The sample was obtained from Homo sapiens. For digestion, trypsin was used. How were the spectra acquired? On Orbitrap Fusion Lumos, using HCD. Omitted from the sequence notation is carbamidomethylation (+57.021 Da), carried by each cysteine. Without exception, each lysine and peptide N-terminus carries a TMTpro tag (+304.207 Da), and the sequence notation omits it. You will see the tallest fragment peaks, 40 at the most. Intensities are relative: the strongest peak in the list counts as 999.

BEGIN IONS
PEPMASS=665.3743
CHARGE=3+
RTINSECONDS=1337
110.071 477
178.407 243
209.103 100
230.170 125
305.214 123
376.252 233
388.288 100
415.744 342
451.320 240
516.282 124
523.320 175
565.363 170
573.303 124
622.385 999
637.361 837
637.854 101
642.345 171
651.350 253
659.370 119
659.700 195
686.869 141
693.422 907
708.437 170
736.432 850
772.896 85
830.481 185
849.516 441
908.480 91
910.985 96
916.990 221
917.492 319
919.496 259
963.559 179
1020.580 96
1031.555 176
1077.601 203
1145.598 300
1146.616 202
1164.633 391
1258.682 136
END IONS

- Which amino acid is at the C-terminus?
  The residue is lysine (K).

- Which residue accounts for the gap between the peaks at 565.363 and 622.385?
  Gap: 57.022 | Match: glycine (G) | Residue mass: 57.021

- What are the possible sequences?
  AFNVINGGSHAGNK
Confidence: 0.99
Could also be: none in contention

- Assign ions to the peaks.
  622.385 = y3, 693.422 = y4, 736.432 = b4, 637.361 = b3, 110.071 = imm(H), 849.516 = b5, 1164.633 = b9, 415.744 = y5^2, 1145.598 = y9, 651.350 = b10^2, 451.320 = y1, 376.252 = b1, 1077.601 = b8, 1146.616 = b9-H2O, 659.700 = parent-NH3^3, 830.481 = y5, 963.559 = b6, 1031.555 = y8, 523.320 = b2, 642.345 = b10-H2O^2, 565.363 = y2, 708.437 = a4, 686.869 = b11^2, 1258.682 = y10, 573.303 = y9^2, 516.282 = y8^2, 305.214 = whole tag, 659.370 = parent-H2O^3, 209.103 = int(HA), 1020.580 = b7

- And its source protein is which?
  Gamma-enolase (ENO2, P09104), residues 149 to 162; number of other genes with the same peptide: 2.